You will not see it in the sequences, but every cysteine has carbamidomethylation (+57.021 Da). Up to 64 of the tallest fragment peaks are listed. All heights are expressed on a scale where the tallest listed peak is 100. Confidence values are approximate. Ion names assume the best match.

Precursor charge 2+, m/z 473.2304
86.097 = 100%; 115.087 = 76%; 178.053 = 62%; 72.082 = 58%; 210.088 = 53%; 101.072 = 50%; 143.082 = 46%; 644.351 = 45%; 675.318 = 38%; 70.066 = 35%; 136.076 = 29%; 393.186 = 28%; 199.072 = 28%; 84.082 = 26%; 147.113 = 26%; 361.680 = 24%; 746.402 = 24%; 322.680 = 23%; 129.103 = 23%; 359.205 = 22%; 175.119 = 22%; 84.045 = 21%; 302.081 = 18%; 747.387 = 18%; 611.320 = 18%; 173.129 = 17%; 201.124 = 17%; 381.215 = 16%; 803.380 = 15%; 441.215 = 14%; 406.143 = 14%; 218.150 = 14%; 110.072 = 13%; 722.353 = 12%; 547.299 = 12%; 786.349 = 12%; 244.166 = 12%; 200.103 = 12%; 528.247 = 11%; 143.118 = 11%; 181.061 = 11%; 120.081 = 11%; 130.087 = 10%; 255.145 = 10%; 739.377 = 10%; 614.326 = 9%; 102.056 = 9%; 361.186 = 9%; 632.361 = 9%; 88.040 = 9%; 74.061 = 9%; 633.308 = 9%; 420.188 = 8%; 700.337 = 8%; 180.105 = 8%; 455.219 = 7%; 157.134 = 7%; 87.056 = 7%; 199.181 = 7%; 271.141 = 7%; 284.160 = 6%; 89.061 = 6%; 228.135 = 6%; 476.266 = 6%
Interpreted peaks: 84.05 -> Q-17 immonium | 84.08 -> K-17 immonium | 101.07 -> Q immonium | 115.09 -> a2 | 120.08 -> F immonium | 129.10 -> y1-18 | 130.09 -> y1-17 | 136.08 -> Y immonium | 143.08 -> b2 | 147.11 -> y1 | 201.12 -> y2-17 | 218.15 -> y2 | 271.14 -> b3 | 381.22 -> y3 | 528.25 -> y4 | 611.32 -> y5-64 | 675.32 -> y5 | 739.38 -> y6-64 | 786.35 -> y6-17 | 803.38 -> y6
Putative IDs: {"AAQFM[Oxidation]YAK": "99%"}
Mods: oxidation on M5 | Chemical formula: C43H64N10O12S | Share of listed intensity explained: 36% | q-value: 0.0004 | Protein's organism: Saccharomyces cerevisiae | Residues whose order the peaks leave open: none

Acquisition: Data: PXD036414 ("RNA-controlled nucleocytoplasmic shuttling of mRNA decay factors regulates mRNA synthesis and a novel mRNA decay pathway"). Organism(s): Saccharomyces cerevisiae. Sample details: treatment: anti-FLAG pull-down (bait Xrn1-FLAG); extract: SDS-PAGE in-gel tryptic digest. Digestion was done with trypsin. MS/MS on Q Exactive, fragmentation by HCD.